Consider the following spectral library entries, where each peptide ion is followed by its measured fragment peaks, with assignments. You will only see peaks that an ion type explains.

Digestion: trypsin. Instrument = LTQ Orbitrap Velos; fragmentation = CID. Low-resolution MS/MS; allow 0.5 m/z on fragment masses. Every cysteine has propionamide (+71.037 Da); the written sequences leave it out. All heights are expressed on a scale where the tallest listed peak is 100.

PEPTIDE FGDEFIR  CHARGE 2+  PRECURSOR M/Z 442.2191
- 175.2	13 y1
- 177.1	10 a2
- 205.1	28 b2
- 288.2	15 y2
- 320.1	27 b3
- 431.2	5 b4-H2O
- 433.3	39 p-H2O^2+
- 435.3	50 y3
- 436.4	7 y3 13C
- 449.2	4 b4
- 546.4	2 y4-H2O
- 564.3	37 y4
- 565.3	6 y4 13C
- 578.3	3 b5-H2O
- 596.3	6 b5
- 679.4	100 y5
- 680.4	26 y5 13C
- 691.3	2 b6-H2O
- 709.3	12 b6
- 710.4	3 b6 13C
- 718.4	3 y6-H2O
- 736.4	78 y6
- 737.4	18 y6 13C
Estimated probability: 0.99

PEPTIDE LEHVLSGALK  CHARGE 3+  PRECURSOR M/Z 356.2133
- 238.2	18 y5^2+
- 296.7	35 b5^2+
- 380.3	17 b3
- 388.3	32 y4
- 412.9	20 y8^2+
- 468.4	77 y9-H2O^2+
- 475.3	100 y5
- 476.4	14 y5 13C
- 477.5	97 y9^2+
- 479.3	26 b4
- 588.4	11 y6
Estimated probability: 0.99

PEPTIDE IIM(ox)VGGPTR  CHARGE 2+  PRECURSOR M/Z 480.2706
- 199.1	16 a2
- 227.1	18 b2
- 367.3	51 y7^2+
- 373.2	9 y3
- 374.2	55 b3
- 375.2	5 b3 13C
- 423.7	16 y8^2+
- 430.2	28 y4
- 431.2	2 y4 13C
- 445.2	12 a4
- 471.4	13 p-H2O^2+
- 487.3	45 y5
- 488.3	6 y5 13C
- 530.3	18 b5
- 586.3	64 y6
- 587.3	15 b6
- 588.4	4 b6 13C
- 733.4	100 y7
- 734.4	17 y7 13C
- 785.5	3 b8
Estimated probability: 0.99

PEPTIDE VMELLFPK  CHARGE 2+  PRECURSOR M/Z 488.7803
- 203.1	17 a2
- 231.1	13 b2
- 244.1	6 y2
- 360.2	7 b3
- 391.2	22 y3
- 392.2	1 y3 13C
- 439.3	5 y7^2+
- 445.2	2 a4
- 455.3	2 b4-H2O
- 473.3	6 b4
- 479.8	7 p-H2O^2+
- 504.4	10 y4
- 558.4	3 a5
- 586.3	14 b5
- 617.5	14 y5
- 618.5	3 y5 13C
- 733.5	6 b6
- 746.5	100 y6
- 747.4	11 y6 13C
- 877.5	11 y7
Estimated probability: 0.99

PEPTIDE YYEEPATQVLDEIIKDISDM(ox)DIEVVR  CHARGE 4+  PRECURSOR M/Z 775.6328
- 502.4	71 y4
- 585.3	20 b4
- 718.7	37 y12^2+
- 730.6	33 y6
- 839.4	47 y22^3+
- 854.7	22 b7
- 925.3	31 y24^3+
- 953.8	76 y16^2+
- 1054.8	19 b18^2+
- 1079.6	20 y9
- 1112.3	22 b19^2+
- 1243.4	100 b21^2+
- 1413.9	22 b24^2+
Estimated probability: 0.99

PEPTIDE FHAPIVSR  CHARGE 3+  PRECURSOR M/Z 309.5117
- 181.1	29 y3^2+
- 262.1	58 y2
- 266.9	15 b2-H2O
- 283.6	44 b5^2+
- 333.2	50 b6^2+
- 343.2	8 y3-H2O
- 361.2	100 y3
- 362.3	5 y3 13C
- 453.2	8 b4
- 566.3	36 b5
- 567.4	3 b5 13C
Estimated probability: 0.98